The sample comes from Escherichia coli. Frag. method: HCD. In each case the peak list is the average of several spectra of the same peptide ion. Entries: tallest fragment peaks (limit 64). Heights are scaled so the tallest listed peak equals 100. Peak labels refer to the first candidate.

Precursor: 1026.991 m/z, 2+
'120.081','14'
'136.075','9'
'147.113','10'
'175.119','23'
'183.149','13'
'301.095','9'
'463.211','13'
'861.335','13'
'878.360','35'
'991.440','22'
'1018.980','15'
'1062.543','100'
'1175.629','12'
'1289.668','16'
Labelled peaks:
mz,ion
175.119,y1 +R
463.211,y3 +QC[Carbamidomethyl]
1062.543,y8
1175.629,y9 +I
1289.668,y10 +N
878.360,b7
991.440,b8 +I
861.335,b7-NH3
120.081,imm(F)
Call: E[Glu->pyro-Glu]LC[Carbamidomethyl]QNHNIPFELIQC[Carbamidomethyl]R
Match confidence: fairly high, 90%
Runners-up: nothing close
Modifications: cyclisation to pyroglutamate on E1, carbamidomethylation on C3 and carbamidomethylation on C15
Chemical formula: C88H137N27O26S2
Bonds covered: 5 of 15